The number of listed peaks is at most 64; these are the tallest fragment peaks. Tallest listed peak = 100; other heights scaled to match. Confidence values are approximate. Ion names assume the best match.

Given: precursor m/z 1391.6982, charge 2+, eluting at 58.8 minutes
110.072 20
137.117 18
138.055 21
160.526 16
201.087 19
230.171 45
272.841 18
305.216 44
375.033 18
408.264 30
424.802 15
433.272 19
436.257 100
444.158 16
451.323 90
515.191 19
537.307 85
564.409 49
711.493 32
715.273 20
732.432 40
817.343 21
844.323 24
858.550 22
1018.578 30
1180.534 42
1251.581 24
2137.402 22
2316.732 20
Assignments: internal-EA at 201.087, intact tag at 305.216, a1 at 408.264, b1 at 436.257, internal-PGC(+57.02)E at 444.158, y1 at 451.323, b2 at 537.307, y2 at 564.409, y4 at 858.550, y5 at 1018.578, b8 at 1180.534, b9 at 1251.581
Sequence: (+304.21)-MTPGC(+57.02)EAEAEAEALC(+57.02)FFIK(+304.21)
Reliability: 90%
Close rivals: none in contention
Modified residues: a TMTpro tag on the N-terminus, carbamidomethylation on C5, carbamidomethylation on C15 and a TMTpro tag on K19; Theoretical neutral mass: 2781.3673 Da; Cleavages seen: 8 of 18; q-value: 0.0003; Source protein: Fatty acid synthase (Fasn, P19096); Location: 2348-2366; Organism: Mus musculus; Residues whose order the peaks leave open: P3-E8, E10-L14

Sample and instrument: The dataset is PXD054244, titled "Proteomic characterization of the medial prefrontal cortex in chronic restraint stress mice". This sample is of Mus musculus origin. Sample conditions: material: medial prefrontal cortex. Digestion of the proteins employed trypsin. The data come from Orbitrap Fusion Lumos.